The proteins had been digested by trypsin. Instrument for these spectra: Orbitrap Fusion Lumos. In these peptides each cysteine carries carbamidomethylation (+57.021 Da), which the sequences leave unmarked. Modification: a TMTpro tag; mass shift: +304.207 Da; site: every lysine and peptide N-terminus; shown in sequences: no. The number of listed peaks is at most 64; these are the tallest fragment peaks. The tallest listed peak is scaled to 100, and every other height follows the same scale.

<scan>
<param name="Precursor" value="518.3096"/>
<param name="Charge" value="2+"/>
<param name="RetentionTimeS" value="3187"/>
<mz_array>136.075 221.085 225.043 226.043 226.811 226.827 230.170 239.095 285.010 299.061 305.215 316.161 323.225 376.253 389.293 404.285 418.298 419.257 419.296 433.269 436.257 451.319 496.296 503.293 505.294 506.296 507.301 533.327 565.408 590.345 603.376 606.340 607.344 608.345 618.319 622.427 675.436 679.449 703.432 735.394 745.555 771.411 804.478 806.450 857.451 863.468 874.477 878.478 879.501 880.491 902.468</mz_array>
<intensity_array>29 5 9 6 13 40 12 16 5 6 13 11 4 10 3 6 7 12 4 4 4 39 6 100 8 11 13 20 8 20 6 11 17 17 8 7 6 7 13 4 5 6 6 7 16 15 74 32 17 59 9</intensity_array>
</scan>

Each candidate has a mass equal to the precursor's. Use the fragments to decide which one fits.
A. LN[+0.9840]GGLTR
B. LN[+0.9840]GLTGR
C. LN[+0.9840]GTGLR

The answer is LN[+0.9840]GLTGR, option B. Matches (b and y ions) = 5 for A, 7 for B and 5 for C.

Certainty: firm
Labelled peaks:
503.293 y5
618.319 y6 +N[+0.9840]
418.298 b1 +L
533.327 b2 +N[+0.9840]
590.345 b3 +G
703.432 b4 +L
804.478 b5 +T
316.161 y3-NH3
675.436 a4
305.215 cleaved tag